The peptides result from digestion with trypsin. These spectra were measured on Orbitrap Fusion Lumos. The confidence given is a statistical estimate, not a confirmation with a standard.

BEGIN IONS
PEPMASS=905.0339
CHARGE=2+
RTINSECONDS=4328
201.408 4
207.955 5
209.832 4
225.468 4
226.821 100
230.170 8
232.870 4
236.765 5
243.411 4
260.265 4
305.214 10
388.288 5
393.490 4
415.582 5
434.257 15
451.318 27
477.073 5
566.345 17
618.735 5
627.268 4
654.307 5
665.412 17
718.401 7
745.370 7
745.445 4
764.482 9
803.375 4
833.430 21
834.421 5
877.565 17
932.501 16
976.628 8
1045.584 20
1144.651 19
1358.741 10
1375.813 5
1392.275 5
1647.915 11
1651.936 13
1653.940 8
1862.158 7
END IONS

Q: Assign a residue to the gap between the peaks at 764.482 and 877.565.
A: The gap is 113.083, which matches leucine or isoleucine (L/I), residue mass 113.084.

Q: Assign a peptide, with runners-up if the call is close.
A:
- (tmtpro)-ELGNDVLVVDK(tmtpro)	0.99

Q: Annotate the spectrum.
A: 305.214 = whole tag, 434.257 = b1, 451.318 = y1, 566.345 = y2, 665.412 = y3, 718.401 = b4, 764.482 = y4, 833.430 = b5, 877.565 = y5, 932.501 = b6, 976.628 = y6, 1045.584 = b7, 1144.651 = b8, 1358.741 = b10, 1375.813 = y10

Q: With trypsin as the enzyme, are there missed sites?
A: No, none.

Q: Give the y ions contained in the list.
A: y1, y2, y3, y4, y5, y6 and y10.